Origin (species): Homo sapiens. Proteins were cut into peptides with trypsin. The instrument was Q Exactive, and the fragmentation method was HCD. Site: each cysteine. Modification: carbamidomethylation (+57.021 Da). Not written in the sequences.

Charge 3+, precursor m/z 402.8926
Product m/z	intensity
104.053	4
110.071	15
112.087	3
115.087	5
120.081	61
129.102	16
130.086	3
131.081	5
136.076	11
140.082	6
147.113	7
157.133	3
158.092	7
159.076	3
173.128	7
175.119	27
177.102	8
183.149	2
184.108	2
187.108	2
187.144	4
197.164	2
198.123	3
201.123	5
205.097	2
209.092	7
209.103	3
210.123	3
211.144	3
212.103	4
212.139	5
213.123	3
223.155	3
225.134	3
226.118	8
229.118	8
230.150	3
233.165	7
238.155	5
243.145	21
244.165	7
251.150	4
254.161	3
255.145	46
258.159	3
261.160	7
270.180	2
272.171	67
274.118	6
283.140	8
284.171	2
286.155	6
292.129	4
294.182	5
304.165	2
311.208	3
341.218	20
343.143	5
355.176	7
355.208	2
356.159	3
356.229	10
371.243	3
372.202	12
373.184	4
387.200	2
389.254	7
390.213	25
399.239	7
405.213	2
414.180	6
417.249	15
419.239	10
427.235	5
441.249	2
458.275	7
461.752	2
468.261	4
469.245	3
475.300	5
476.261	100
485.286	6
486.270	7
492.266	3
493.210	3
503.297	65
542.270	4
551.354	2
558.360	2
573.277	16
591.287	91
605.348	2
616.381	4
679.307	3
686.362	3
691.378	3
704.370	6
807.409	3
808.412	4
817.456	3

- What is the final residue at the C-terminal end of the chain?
  Arginine [R].

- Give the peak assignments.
  175.119	y(1) +R
272.171	y(2) +P
419.239	y(3) +F
210.123	y(3)++
476.261	y(4) +G
591.287	y(5) +D
704.370	y(6) +I
817.456	y(7) +L
243.145	b(2) +NK
390.213	b(3) +F
503.297	b(4) +L
616.381	b(5) +I
158.092	y(1)-NH3
254.161	y(2)-H2O
255.145	y(2)-NH3
573.277	y(5)-H2O
686.362	y(6)-H2O
225.134	b(2)-H2O
226.118	b(2)-NH3
372.202	b(3)-H2O
373.184	b(3)-NH3
485.286	b(4)-H2O
486.270	b(4)-NH3
475.300	a(4)
177.102	internal GF-CO
201.123	internal ID-CO
205.097	internal GF
229.118	internal ID
233.165	internal FL-CO
261.160	internal FL
389.254	internal KFL
112.087	imm. R-NH3
120.081	imm. F

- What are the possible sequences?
  NKFLIDGFPR 99%

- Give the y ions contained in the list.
  y1, y2, y3, y4, y5, y6 and y7.

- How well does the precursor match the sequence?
  The expected m/z is 402.8925, making the error +0.2 ppm.